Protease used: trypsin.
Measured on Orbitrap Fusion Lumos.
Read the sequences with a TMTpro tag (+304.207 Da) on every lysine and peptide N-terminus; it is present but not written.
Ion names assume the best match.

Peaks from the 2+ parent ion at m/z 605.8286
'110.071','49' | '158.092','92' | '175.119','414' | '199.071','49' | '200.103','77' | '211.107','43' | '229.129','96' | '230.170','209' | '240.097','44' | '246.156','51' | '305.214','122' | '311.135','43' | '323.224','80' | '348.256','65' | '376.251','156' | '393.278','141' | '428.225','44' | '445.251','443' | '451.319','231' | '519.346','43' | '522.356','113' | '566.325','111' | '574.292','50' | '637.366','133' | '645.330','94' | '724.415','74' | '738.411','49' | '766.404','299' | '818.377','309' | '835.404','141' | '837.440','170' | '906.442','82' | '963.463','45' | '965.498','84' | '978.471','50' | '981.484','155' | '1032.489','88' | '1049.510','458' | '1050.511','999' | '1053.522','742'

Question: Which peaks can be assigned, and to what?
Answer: 445.25 is y(4), 175.12 is y(1), 818.38 is y(7)-NH3, 766.40 is b(4), 837.44 is b(5), 376.25 is b(1), 835.40 is y(7), 637.37 is b(3), 305.21 is whole tag, 566.33 is b(2), 229.13 is y(2)-NH3, 645.33 is y(6), 158.09 is y(1)-NH3, 965.50 is b(6), 200.10 is int AQ, 348.26 is a(1), 246.16 is y(2), 574.29 is y(5), 738.41 is a(4), 428.23 is y(4)-NH3

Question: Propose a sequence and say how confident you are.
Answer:
  AW[Trp->Kynurenin]AEAQAR, strong, 90%

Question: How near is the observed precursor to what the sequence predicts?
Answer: The calculated value is m/z 605.8286, and the resulting error is 0.0 ppm.

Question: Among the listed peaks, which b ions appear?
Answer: b1, b2, b3, b4, b5 and b6.

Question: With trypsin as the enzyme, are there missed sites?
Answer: No site was missed.

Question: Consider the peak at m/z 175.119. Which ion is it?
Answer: m/z 175.119 is identified as y(1), representing the last residue (R), charge 1+.